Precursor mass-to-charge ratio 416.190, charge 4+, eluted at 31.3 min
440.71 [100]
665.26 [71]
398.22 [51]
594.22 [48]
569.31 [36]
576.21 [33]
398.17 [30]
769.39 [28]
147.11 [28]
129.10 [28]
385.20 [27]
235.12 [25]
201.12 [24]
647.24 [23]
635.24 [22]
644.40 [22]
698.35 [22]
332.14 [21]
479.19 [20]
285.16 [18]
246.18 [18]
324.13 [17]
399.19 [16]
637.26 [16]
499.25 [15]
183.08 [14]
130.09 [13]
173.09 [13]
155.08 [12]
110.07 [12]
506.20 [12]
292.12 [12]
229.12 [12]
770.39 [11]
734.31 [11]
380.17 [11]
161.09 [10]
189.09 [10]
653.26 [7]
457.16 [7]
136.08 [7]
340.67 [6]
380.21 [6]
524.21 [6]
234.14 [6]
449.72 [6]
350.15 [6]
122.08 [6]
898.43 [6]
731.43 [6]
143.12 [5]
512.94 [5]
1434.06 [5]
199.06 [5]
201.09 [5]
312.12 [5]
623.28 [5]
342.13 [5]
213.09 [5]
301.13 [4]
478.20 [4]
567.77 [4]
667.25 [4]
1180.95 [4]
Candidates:
1) HPDEDAVEAEGHEVK (fairly confident)
Modifications: none; Formula: C69H104N20O28; Intensity explained: 66%; Protein match: Serine/threonine-protein phosphatase 4 regulatory subunit 2 (PPP4R2, Q9NY27); Position in protein: 232-246; Species: Homo sapiens; Residues the ladder does not order: H1-P2, G11-E13
Explained peaks:
147.11  y1
246.18  y2
569.31  y5
285.16  y5²⁺
698.35  y6
385.20  y7²⁺
898.43  y8
449.72  y8²⁺
499.25  y9²⁺
235.12  b2
350.15  b3
479.19  b4
594.22  b5
665.26  b6
129.10  y1-H2O
130.09  y1-NH3
340.67  y6-H2O²⁺
440.71  y8-H2O²⁺
332.14  b3-H2O
576.21  b5-H2O
647.24  b6-H2O
637.26  a6
173.09  internal EA-CO
183.08  internal EA-H2O
201.09  internal EA
201.12  internal VE-CO
213.09  internal PD
229.12  internal VE
324.13  internal EGH
342.13  internal PDE
457.16  internal PDED
110.07  imm(H)

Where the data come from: Organism of origin: Homo sapiens. The protease here was trypsin. Fragmentation method: HCD.